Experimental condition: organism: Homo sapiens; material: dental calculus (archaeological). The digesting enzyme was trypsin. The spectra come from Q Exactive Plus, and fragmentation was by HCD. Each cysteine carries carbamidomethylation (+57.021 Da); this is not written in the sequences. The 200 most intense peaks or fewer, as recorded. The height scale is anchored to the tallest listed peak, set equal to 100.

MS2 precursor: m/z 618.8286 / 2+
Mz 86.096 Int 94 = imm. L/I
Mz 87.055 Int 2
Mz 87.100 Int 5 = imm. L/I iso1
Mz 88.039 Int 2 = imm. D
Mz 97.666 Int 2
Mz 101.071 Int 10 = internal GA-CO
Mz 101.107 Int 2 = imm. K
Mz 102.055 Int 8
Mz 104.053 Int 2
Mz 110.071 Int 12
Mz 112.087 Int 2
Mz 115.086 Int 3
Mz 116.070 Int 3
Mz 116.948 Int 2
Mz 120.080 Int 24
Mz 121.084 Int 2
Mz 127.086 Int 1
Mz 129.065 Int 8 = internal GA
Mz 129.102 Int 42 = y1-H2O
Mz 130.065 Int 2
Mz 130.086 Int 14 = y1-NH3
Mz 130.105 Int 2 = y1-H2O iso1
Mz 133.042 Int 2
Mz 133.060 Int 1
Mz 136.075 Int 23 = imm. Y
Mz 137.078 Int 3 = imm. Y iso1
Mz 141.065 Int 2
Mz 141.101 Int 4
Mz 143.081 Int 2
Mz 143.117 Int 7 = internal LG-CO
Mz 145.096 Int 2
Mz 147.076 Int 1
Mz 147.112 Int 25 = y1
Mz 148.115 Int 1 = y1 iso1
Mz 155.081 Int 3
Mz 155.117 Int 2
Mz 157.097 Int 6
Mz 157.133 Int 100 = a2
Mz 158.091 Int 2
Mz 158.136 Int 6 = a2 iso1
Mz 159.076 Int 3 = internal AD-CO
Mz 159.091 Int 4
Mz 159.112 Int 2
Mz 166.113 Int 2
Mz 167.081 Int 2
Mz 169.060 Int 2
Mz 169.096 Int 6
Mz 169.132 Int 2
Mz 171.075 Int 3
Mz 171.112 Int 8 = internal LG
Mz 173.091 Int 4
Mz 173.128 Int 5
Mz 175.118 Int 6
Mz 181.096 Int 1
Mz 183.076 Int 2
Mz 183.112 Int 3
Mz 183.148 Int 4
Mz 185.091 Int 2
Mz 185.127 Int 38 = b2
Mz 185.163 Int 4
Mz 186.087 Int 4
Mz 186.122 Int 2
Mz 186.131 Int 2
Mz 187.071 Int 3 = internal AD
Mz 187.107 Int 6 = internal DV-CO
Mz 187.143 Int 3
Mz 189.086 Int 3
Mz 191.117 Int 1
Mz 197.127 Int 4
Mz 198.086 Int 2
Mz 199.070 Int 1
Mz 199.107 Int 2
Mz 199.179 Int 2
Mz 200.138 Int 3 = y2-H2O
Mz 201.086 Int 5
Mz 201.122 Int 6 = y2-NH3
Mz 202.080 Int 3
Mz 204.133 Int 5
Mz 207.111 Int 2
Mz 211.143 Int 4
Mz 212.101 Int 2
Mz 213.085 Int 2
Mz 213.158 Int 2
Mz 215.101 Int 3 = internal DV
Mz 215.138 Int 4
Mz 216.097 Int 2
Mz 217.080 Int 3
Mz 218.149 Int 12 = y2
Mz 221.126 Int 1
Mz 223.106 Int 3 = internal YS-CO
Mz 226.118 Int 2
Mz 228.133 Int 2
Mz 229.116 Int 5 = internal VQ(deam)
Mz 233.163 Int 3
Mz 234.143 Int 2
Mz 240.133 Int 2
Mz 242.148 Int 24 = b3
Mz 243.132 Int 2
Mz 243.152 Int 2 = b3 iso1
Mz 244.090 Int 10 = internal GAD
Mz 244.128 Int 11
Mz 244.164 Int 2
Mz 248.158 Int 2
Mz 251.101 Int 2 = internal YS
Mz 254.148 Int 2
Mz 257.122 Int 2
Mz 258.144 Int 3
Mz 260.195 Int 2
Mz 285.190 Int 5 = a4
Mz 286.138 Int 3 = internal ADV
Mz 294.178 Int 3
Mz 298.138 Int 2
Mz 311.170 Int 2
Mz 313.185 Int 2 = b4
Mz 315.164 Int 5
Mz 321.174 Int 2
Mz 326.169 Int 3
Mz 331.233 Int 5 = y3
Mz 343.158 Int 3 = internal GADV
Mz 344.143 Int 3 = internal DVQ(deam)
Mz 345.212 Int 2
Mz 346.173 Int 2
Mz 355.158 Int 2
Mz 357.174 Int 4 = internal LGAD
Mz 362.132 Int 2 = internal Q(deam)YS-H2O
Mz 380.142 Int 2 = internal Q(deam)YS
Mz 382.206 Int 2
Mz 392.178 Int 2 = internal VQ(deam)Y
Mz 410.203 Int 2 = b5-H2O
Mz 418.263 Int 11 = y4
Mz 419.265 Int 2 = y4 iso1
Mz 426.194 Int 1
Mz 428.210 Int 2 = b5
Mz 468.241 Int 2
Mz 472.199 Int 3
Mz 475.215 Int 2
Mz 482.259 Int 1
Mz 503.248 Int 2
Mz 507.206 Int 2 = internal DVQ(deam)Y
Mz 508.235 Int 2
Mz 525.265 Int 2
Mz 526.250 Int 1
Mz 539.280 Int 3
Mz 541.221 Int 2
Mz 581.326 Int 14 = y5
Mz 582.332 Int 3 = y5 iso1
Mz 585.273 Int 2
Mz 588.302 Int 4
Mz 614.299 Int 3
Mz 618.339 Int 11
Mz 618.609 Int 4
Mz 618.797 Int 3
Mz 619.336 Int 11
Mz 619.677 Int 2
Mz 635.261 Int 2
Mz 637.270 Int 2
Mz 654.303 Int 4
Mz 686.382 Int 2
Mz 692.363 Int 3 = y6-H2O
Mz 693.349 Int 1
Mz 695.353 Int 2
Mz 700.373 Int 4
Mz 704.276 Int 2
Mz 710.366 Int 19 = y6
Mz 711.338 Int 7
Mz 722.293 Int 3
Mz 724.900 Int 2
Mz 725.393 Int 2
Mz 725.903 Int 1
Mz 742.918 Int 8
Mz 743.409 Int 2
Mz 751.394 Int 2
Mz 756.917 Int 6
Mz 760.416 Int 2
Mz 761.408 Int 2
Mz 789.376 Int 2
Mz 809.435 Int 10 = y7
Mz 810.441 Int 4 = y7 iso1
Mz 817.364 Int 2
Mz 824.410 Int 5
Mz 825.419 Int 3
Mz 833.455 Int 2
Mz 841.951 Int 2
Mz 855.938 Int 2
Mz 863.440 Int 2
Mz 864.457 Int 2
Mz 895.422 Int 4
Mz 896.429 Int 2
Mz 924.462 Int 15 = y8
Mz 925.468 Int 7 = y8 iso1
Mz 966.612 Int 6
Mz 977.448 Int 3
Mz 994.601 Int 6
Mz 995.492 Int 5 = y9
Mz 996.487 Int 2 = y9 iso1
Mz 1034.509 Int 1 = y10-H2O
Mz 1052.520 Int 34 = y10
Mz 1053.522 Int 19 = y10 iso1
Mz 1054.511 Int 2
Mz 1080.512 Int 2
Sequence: ALGADVQ(deam)YSIAK [very strong]
Elemental formula: C55H89N13O19; Monoisotopic mass: 1235.6398 Da; Share of listed intensity explained: 61%; Cleavages seen: 10 of 11; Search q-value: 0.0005; Measured neutral mass: 1235.643 Da; Order not fixed by the main ion series: A1-L2